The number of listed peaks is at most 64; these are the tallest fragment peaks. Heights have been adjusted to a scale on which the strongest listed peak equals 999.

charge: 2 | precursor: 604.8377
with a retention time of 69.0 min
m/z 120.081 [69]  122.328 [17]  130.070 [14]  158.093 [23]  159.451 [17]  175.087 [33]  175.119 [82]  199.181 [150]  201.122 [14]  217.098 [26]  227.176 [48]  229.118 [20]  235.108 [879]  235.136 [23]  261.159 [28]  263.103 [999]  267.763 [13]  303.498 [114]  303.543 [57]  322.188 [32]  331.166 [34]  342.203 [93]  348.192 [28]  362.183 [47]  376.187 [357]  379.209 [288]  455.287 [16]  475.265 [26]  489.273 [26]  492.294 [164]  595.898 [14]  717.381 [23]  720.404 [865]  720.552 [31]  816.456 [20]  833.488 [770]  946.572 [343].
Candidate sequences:
#1 DFLIDLIGFR, 99%
Modifications: none; Elemental formula: C58H89N13O15; Explained intensity: 93%; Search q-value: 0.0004; Order taken from the database: D1-F2, D5-L6
Annotated peaks:
m/z 120.081 [69] [imm. F]  122.328 [17] [?]  130.070 [14] [?]  158.093 [23] [y1-17]  159.451 [17] [?]  175.087 [33] [?]  175.119 [82] [y1]  199.181 [150] [LI-28 internal]  201.122 [14] [ID-28 internal]  217.098 [26] [?]  227.176 [48] [LI internal]  229.118 [20] [ID internal]  235.108 [879] [a2]  235.136 [23] [?]  261.159 [28] [FL internal]  263.103 [999] [b2]  267.763 [13] [?]  303.498 [114] [?]  303.543 [57] [?]  322.188 [32] [y2]  331.166 [34] [?]  342.203 [93] [LID internal]  348.192 [28] [a3]  362.183 [47] [y3-17]  376.187 [357] [b3]  379.209 [288] [y3]  455.287 [16] [LIDL internal]  475.265 [26] [y4-17]  489.273 [26] [b4]  492.294 [164] [y4]  595.898 [14] [?]  717.381 [23] [b6]  720.404 [865] [y6]  720.552 [31] [?]  816.456 [20] [y7-17]  833.488 [770] [y7]  946.572 [343] [y8].

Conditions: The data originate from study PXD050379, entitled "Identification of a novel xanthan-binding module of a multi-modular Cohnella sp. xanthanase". In terms of species, the sample is from Cohnella sp. The protein sample was treated with trypsin for digestion. Instrument: Q Exactive HF, HCD.